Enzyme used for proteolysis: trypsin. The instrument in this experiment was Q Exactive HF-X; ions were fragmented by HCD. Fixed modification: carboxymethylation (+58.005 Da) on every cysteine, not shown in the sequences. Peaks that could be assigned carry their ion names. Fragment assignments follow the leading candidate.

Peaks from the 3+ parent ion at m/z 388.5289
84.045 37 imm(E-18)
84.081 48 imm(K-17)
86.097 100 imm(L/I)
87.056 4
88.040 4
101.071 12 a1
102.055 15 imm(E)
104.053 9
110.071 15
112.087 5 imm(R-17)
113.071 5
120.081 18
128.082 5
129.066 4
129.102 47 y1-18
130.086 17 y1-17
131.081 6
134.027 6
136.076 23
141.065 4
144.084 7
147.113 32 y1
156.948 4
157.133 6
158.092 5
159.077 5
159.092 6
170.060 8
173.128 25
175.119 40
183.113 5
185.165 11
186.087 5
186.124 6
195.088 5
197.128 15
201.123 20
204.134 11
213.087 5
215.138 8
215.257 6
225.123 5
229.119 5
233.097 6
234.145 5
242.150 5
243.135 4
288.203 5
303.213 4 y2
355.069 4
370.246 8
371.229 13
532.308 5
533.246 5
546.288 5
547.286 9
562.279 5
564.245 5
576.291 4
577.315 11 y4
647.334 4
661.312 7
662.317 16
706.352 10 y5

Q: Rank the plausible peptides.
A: QETVECLRK
Assignment confidence: good